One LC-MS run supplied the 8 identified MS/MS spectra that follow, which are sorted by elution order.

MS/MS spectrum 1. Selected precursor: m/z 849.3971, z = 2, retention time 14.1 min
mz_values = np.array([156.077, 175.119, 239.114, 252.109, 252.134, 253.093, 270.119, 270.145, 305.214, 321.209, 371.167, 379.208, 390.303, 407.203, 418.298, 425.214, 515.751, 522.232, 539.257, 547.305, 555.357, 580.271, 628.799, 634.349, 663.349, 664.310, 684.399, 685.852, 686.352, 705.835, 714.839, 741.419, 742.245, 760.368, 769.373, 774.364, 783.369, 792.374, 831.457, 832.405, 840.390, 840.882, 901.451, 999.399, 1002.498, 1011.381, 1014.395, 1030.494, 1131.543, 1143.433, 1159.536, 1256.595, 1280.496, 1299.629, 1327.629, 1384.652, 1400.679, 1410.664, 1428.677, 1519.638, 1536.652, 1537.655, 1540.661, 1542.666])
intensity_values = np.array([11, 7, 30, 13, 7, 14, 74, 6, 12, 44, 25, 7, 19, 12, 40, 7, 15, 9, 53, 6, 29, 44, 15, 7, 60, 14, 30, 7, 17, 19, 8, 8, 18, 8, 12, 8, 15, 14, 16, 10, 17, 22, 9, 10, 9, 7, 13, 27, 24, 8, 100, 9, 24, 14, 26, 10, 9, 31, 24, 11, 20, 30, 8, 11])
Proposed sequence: [TMTpro]-IHEGC[Carbamidomethyl]EEPATHN (confidence 0.99)
Modified residues: a TMTpro tag on the N-terminus and carbamidomethylation on C5
Calculated monoisotopic mass: 1696.7800 Da
Error: -0.2 ppm
Intensity explained: 70%
Peak assignments:
ion	m/z
y(2)	270.119
y(3)	371.167
y(5)	539.257
y(9)	1014.395
y(10)	1143.433
y(11)	1280.496
b(1)	418.298
b(2)	555.357
b(3)	684.399
b(4)	741.419
b(5)	901.451
b(6)	1030.494
b(6) 2+	515.751
b(7)	1159.536
b(7) 2+	580.271
b(8)	1256.595
b(8) 2+	628.799
b(9)	1327.629
b(10)	1428.677
b(10) 2+	714.839
b(11) 2+	783.369
y(2)-H2O	252.109
y(2)-NH3	253.093
y(5)-NH3	522.232
b(10)-H2O	1410.664
b(10)-H2O 2+	705.835
b(11)-H2O 2+	774.364
a(1)	390.303
a(6)	1002.498
a(7)	1131.543
a(9)	1299.629
a(10)	1400.679
precursor-H2O 2+	840.390
precursor-NH3 2+	840.882
int. TH	239.114
int. PAT-H2O	252.134
int. PAT	270.145
int. PATH	407.203
tag ion	305.214

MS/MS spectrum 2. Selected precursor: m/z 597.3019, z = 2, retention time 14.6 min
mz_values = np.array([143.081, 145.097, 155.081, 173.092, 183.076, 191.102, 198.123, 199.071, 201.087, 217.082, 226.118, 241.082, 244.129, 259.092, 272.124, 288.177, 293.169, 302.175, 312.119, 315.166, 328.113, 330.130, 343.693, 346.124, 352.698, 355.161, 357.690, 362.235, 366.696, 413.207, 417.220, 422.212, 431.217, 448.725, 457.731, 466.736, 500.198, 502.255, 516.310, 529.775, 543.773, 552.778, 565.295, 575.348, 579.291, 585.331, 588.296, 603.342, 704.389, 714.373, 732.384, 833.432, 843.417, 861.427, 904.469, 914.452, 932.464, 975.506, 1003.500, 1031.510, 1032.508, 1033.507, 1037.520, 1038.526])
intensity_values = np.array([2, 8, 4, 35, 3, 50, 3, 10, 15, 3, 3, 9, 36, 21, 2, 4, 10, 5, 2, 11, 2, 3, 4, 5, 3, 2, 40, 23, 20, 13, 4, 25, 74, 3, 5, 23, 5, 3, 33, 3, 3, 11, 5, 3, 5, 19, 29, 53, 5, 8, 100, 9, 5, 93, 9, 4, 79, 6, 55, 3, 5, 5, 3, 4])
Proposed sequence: [TMTpro]-GPGSEEAATA (confidence 0.99)
Modified residues: a TMTpro tag on the N-terminus
Calculated monoisotopic mass: 1192.5896 Da
Error: -0.3 ppm
Intensity explained: 72%
Peak assignments:
ion	m/z
y(2)	191.102
b(1)	362.235
b(3)	516.310
b(4)	603.342
b(5)	732.384
b(6)	861.427
b(7)	932.464
b(8)	1003.500
y(2)-H2O	173.092
y(3)-H2O	244.129
y(4)-H2O	315.166
b(4)-H2O	585.331
b(5)-H2O	714.373
b(6)-H2O	843.417
b(7)-H2O	914.452
a(4)	575.348
a(5)	704.389
a(6)	833.432
a(7)	904.469
a(8)	975.506
precursor-H2O 2+	588.296
int. AA	143.081
int. PG	155.081
int. EA-H2O	183.076
int. SE-H2O	199.071
int. EA	201.087
int. SE	217.082
int. EE-H2O	241.082
int. EE	259.092
int. EAA	272.124
int. EEA-H2O	312.119
int. SEE-H2O	328.113
int. EEA	330.130
int. SEE	346.124
int. PGSEE	500.198

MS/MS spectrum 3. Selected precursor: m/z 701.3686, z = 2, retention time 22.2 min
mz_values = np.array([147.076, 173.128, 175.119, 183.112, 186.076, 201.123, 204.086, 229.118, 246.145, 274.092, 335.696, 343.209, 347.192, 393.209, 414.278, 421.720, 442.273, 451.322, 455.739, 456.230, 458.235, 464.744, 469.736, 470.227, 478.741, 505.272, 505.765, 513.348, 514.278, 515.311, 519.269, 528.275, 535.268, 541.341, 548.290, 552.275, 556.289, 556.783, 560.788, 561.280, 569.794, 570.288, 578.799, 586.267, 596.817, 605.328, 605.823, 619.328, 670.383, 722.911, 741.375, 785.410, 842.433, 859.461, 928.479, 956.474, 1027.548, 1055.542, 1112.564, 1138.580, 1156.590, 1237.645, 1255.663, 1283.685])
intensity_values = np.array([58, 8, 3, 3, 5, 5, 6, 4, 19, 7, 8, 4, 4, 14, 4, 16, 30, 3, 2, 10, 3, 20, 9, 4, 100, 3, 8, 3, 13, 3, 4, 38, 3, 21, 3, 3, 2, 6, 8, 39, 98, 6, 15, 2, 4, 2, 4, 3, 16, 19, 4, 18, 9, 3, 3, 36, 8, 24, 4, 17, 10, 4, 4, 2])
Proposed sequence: [TMTpro]-HVEDGNVTVQ (confidence 0.99)
Modified residues: a TMTpro tag on the N-terminus
Calculated monoisotopic mass: 1400.7220 Da
Error: +0.4 ppm
Intensity explained: 73%
Peak assignments:
ion	m/z
y(1)	147.076
y(2)	246.145
y(3)	347.192
b(1)	442.273
b(2)	541.341
b(3)	670.383
b(4)	785.410
b(5)	842.433
b(5) 2+	421.720
b(6)	956.474
b(6) 2+	478.741
b(7)	1055.542
b(7) 2+	528.275
b(8)	1156.590
b(8) 2+	578.799
b(9)	1255.663
y(2)-NH3	229.118
b(6)-H2O 2+	469.736
b(6)-NH3 2+	470.227
b(7)-H2O 2+	519.269
b(8)-H2O	1138.580
b(8)-H2O 2+	569.794
b(8)-NH3 2+	570.288
b(9)-H2O	1237.645
b(9)-H2O 2+	619.328
a(1)	414.278
a(2)	513.348
a(6)	928.479
a(7)	1027.548
int. VT-CO	173.128
int. VT-H2O	183.112
int. VT	201.123

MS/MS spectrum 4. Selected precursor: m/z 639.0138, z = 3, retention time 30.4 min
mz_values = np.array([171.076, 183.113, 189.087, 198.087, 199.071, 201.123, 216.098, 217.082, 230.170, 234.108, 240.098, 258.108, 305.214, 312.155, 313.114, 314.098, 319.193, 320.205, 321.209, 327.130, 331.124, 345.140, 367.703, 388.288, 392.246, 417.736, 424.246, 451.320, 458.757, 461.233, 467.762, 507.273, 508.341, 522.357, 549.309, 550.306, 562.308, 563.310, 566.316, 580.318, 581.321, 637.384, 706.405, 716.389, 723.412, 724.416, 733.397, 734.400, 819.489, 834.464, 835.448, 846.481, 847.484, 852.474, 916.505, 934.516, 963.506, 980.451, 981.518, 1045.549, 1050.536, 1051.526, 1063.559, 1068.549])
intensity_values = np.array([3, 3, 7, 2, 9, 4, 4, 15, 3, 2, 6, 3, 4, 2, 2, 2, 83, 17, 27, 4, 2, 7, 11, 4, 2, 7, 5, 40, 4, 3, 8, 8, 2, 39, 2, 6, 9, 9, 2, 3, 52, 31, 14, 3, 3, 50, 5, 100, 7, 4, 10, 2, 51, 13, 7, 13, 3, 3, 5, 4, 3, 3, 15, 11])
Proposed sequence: [TMTpro]-SDGK[Acetyl]ISEQSDAK[TMTpro] (confidence 0.90)
Modified residues: a TMTpro tag on the N-terminus, acetylation on K4 and a TMTpro tag on K12
Calculated monoisotopic mass: 1914.0191 Da
Error: +0.2 ppm
Intensity explained: 79%
Peak assignments:
ion	m/z
y(1)	451.320
y(2)	522.357
y(3)	637.384
y(3) 2+	319.193
y(4)	724.416
y(5)	852.474
y(6)	981.518
y(7)	1068.549
b(1)	392.246
b(2)	507.273
b(4)	734.400
b(4) 2+	367.703
b(5)	847.484
b(5) 2+	424.246
b(6)	934.516
b(6) 2+	467.762
b(7)	1063.559
y(4)-H2O	706.405
y(5)-H2O	834.464
y(5)-NH3	835.448
y(5)-H2O 2+	417.736
y(6)-H2O	963.506
y(7)-H2O	1050.536
y(7)-NH3	1051.526
b(4)-H2O	716.389
b(6)-H2O	916.505
b(6)-H2O 2+	458.757
b(7)-H2O	1045.549
a(5)	819.489
int. IS-H2O	183.113
int. SE-CO	189.087
int. QS-H2O	198.087
int. SE-H2O	199.071
int. IS	201.123
int. QS	216.098
int. SE	217.082
int. EQ-H2O	240.098
int. EQ	258.108
int. QSD-H2O	313.114
int. SEQ-H2O	327.130
int. QSD	331.124
int. SEQ	345.140
tag ion	305.214

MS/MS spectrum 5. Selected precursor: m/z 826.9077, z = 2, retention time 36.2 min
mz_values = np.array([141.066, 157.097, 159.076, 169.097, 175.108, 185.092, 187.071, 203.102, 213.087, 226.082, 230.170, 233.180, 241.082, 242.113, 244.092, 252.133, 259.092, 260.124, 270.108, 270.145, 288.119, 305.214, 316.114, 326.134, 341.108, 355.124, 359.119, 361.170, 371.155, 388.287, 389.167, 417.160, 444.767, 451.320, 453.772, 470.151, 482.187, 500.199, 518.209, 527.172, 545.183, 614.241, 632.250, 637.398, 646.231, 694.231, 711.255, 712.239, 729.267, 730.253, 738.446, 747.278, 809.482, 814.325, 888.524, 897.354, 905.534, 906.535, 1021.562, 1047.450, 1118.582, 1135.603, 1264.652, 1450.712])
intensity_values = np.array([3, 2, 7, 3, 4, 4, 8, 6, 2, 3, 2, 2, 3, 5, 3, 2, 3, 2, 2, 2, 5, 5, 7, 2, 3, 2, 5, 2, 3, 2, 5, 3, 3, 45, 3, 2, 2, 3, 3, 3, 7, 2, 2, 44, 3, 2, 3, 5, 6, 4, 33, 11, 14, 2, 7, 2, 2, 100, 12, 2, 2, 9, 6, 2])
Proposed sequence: TTGEENDPATWK[TMTpro] (confidence 0.99)
Modified residues: a TMTpro tag on K12
Calculated monoisotopic mass: 1651.8014 Da
Error: -0.3 ppm
Intensity explained: 89%
Peak assignments:
ion	m/z
y(1)	451.320
y(2)	637.398
y(3)	738.446
y(4)	809.482
y(5)	906.535
y(6)	1021.562
y(7)	1135.603
y(8)	1264.652
y(10)	1450.712
b(2)	203.102
b(3)	260.124
b(4)	389.167
b(5)	518.209
b(6)	632.250
b(7)	747.278
y(5)-H2O	888.524
y(7)-NH3	1118.582
b(2)-H2O	185.092
b(3)-H2O	242.113
b(4)-H2O	371.155
b(5)-H2O	500.199
b(6)-H2O	614.241
b(7)-H2O	729.267
b(7)-NH3	730.253
b(9)-H2O	897.354
a(2)	175.108
a(4)	361.170
int. TG-H2O	141.066
int. TG	159.076
int. PA	169.097
int. GE	187.071
int. DP	213.087
int. EN-H2O	226.082
int. EE-H2O	241.082
int. EN	244.092
int. PAT-H2O	252.133
int. EE	259.092
int. TGE-H2O	270.108
int. PAT	270.145
int. TGE	288.119
int. GEE	316.114
int. END-H2O	341.108
int. END	359.119
int. TGEE	417.160
tag ion	305.214

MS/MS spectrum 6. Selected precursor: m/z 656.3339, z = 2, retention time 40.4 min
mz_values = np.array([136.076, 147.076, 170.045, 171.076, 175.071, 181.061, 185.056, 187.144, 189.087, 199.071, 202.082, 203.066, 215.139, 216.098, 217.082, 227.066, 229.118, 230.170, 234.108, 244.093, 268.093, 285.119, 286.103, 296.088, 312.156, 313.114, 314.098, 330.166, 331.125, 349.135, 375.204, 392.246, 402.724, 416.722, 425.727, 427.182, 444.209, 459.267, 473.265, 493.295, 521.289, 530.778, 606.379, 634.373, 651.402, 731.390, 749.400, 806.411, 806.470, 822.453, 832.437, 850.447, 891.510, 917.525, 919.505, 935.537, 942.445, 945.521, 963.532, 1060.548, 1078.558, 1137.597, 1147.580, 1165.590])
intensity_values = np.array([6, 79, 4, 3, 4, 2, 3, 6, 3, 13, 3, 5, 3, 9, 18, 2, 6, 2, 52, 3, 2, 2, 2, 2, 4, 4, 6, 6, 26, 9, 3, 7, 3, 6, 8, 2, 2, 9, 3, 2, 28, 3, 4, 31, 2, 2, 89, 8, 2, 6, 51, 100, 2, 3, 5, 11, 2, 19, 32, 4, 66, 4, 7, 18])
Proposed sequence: [TMTpro]-SELDTIDSQ (confidence 0.99)
Modified residues: a TMTpro tag on the N-terminus
Calculated monoisotopic mass: 1310.6526 Da
Error: +0.5 ppm
Intensity explained: 86%
Peak assignments:
ion	m/z
y(1)	147.076
y(2)	234.108
y(3)	349.135
b(1)	392.246
b(2)	521.289
b(3)	634.373
b(4)	749.400
b(5)	850.447
b(6)	963.532
b(7)	1078.558
b(8)	1165.590
y(2)-H2O	216.098
y(2)-NH3	217.082
y(3)-H2O	331.125
y(4)-H2O	444.209
b(4)-H2O	731.390
b(5)-H2O	832.437
b(6)-H2O	945.521
b(7)-H2O	1060.548
b(8)-H2O	1147.580
a(2)	493.295
a(3)	606.379
a(5)	822.453
a(6)	935.537
a(8)	1137.597
int. DS-CO	175.071
int. DS-H2O	185.056
int. TI-CO	187.144
int. DS	203.066
int. TI	215.139
int. LD	229.118
int. LDT-H2O	312.156
int. LDT	330.166

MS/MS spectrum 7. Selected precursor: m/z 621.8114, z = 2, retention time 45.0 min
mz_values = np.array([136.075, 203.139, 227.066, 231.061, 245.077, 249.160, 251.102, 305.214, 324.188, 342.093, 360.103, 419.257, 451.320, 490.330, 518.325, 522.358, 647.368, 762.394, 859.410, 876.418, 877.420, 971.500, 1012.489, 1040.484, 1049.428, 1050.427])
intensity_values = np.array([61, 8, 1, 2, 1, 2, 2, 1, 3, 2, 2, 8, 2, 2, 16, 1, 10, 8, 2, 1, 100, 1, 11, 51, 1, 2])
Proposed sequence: [TMTpro]-NVEDDYIA (confidence 0.99)
Modified residues: a TMTpro tag on the N-terminus
Calculated monoisotopic mass: 1241.6100 Da
Error: -1.4 ppm
Intensity explained: 95%
Peak assignments:
ion	m/z
y(2)	203.139
b(1)	419.257
b(2)	518.325
b(3)	647.368
b(4)	762.394
b(5)	877.420
b(6)	1040.484
b(5)-H2O	859.410
a(2)	490.330
a(6)	1012.489
int. ED-H2O	227.066
int. DD	231.061
int. ED	245.077
int. EDD-H2O	342.093
int. EDD	360.103
imm Y	136.075
tag ion	305.214

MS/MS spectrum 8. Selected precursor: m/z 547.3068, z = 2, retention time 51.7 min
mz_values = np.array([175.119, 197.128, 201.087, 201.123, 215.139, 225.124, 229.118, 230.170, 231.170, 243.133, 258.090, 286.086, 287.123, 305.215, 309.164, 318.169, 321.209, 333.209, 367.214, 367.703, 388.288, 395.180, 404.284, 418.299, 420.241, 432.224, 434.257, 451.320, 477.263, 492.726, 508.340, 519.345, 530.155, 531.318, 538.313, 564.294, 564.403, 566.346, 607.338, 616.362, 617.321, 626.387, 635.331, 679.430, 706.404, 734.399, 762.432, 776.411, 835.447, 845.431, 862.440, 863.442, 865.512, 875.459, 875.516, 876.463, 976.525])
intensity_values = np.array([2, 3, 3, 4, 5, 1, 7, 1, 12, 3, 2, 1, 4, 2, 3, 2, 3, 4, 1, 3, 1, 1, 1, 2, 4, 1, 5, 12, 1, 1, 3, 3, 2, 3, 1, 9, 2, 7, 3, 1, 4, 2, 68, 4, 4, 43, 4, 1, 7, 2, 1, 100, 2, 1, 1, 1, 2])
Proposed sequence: [TMTpro]-DGSAVEIV (confidence 0.99)
Modified residues: a TMTpro tag on the N-terminus
Calculated monoisotopic mass: 1092.5987 Da
Error: +0.3 ppm
Intensity explained: 74%
Peak assignments:
ion	m/z
y(2)	231.170
b(1)	420.241
b(2)	477.263
b(3)	564.294
b(4)	635.331
b(5)	734.399
b(6)	863.442
b(7)	976.525
b(4)-H2O	617.321
b(6)-H2O	845.431
a(4)	607.338
a(5)	706.404
a(6)	835.447
int. VE-CO	201.123
int. EI-CO	215.139
int. EI-H2O	225.124
int. VE	229.118
int. EI	243.133
tag ion	305.215

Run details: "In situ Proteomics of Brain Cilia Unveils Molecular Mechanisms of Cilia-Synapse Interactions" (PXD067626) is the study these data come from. Sample from Mus musculus. Sample details: extract: streptavidin-enriched biotinylated proteins; fraction: fraction 1. Peptides were generated by digestion with trypsin. The spectra were recorded with HCD fragmentation.